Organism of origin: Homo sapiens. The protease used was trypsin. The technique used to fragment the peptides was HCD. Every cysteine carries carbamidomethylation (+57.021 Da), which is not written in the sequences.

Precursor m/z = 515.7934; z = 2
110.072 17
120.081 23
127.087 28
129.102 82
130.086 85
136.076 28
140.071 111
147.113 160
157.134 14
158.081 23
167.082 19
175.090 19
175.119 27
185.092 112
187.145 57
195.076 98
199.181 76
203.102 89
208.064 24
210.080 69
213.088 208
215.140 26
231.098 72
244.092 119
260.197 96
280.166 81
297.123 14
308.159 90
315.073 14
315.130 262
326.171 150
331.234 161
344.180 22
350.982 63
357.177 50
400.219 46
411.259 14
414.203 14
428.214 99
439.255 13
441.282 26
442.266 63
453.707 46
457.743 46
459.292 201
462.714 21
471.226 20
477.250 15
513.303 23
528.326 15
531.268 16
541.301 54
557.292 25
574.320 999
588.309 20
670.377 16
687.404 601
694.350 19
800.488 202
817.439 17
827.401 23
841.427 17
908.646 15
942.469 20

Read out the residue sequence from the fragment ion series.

The neutral mass of the precursor (m/z 515.7934, 2+) is 1029.572 Da.

y ions: C-terminus first, starting mass water plus a proton (19.018):
y1 147.113: +128.095 = K
y2 260.197: +113.084 = L/I
y3 331.234: +71.037 = A
y4 459.292: +128.058 = Q
y5 574.320: +115.028 = possibly D
y6 687.404: +113.084 = L/I
y7 800.488: +113.084 = L/I
From the end of the y ladder to the whole peptide (MH+): 230.09 = perhaps E + T, or M + V (order unknown)

b series, read from the N-terminus, beginning at a proton (1.007):
b2 231.098: +230.091 = perhaps E + T, or M + V (order unknown)
b3 344.180: +113.082 = L/I

Putting the steps together: <230.091>LL<115.028>QALK. This is not a full sequence. L stands for leucine or isoleucine, which have the same mass.

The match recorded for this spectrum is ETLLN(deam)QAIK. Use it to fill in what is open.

Gap 230.091 -> ET (230.090)
Gap 115.028 -> N(deam) (115.027)
Calculated mass 1029.571 Da; observed 1029.572 Da.

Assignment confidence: 0.99
Matched peaks: 147.113: y1+; 260.197: y2+; 331.234: y3+; 459.292: y4+; 574.320: y5+; 687.404: y6+; 800.488: y7+; 231.098: b2+; 344.180: b3+; 129.102: y1-H2O+; 130.086: y1-NH3+; 441.282: y4-H2O+; 442.266: y4-NH3+; 557.292: y5-NH3+; 670.377: y6-NH3+; 213.088: b2-H2O+; 326.171: b3-H2O+; 439.255: b4-H2O+; 203.102: a2+; 187.145: int. TL-CO; 215.140: int. TL; 244.092: int. N(deam)Q; 315.130: int. N(deam)QA; 357.177: int. LN(deam)Q; 428.214: int. LN(deam)QA